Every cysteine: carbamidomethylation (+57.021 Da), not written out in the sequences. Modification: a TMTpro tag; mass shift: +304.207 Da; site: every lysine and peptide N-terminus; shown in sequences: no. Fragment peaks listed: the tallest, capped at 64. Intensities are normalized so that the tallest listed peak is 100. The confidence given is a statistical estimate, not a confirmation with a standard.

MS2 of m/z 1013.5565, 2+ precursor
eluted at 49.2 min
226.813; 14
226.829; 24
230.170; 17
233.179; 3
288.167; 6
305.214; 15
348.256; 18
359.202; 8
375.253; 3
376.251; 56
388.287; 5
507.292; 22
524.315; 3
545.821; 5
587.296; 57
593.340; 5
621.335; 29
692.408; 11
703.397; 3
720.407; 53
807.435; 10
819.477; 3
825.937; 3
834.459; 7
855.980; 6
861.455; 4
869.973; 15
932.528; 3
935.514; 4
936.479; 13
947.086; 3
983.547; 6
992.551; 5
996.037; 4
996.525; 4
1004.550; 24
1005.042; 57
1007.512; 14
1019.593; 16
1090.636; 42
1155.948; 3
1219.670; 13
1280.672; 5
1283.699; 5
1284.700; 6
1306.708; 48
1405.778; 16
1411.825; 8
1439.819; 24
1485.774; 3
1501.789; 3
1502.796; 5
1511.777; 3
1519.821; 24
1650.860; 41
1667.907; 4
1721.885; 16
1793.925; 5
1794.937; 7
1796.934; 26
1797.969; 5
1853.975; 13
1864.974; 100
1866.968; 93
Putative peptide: AMNVSEAKPMAP[Oxidation]R
Probability correct: 98%
Calculated monoisotopic mass: 2025.0996 Da; Species: Bdellovibrio bacteriovorus; Observed mass: 2025.098 Da; Stretches of unproven order: P9-M10, P12-R13
Explained peaks:
ion	m/z
y2	288.167
intact tag	305.214
a1	348.256
y3	359.202
b1	376.251
b2	507.292
y7²⁺	545.821
y5	587.296
a3	593.340
b3	621.335
a4	692.408
y10²⁺	703.397
b4	720.407
b5	807.435
y12²⁺	825.937
b10²⁺	834.459
b11²⁺	869.973
b6	936.479
prec-H2O²⁺	1004.550
prec-NH3²⁺	1005.042
b7	1007.512
y6	1019.593
y7	1090.636
y8	1219.670
y9	1306.708
y10	1405.778
a8	1411.825
b8	1439.819
y11-NH3	1502.796
y11	1519.821
y12	1650.860
b10	1667.907

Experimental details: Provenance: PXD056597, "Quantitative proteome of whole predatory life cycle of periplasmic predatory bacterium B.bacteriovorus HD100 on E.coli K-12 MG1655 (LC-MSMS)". Sample source (organism): Bdellovibrio bacteriovorus HD100. Experimental condition: strain: HD100 and K-12 MG1655; material: cell pellet; genotype: wild type; medium: Ca/HEPES buffer. Enzyme used for proteolysis: trypsin. Analysis was carried out on Orbitrap Fusion Lumos.